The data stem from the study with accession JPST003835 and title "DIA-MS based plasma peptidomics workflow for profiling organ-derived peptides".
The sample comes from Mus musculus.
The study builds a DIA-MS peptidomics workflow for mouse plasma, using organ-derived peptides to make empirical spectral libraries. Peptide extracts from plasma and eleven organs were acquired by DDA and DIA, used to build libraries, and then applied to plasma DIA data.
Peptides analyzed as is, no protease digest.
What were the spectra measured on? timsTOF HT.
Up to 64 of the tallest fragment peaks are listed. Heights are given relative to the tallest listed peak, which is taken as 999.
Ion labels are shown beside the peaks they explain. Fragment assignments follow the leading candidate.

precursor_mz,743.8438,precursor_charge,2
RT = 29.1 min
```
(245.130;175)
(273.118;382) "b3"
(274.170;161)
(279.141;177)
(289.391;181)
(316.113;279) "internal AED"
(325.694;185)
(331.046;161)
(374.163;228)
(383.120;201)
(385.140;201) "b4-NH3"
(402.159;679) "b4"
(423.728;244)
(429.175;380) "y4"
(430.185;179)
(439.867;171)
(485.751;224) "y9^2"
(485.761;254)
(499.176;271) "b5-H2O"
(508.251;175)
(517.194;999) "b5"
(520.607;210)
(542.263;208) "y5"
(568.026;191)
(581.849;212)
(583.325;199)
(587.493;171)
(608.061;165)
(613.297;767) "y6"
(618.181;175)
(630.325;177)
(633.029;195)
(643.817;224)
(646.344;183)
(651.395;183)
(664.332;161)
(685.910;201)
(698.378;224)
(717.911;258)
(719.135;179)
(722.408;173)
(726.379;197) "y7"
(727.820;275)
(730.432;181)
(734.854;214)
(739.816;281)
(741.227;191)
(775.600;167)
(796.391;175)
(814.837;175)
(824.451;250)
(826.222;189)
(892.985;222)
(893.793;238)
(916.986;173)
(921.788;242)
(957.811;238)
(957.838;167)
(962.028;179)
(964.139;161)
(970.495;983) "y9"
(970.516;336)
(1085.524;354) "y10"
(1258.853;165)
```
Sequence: NSAEDPFIAIHADS (99%)
Mods: none
Chemical formula: C64H95N17O24
Matched intensity: 37%
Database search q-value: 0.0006
Observed mass: 1485.673 Da
Order taken from the database: N1-A3, P6-F7, H11-S14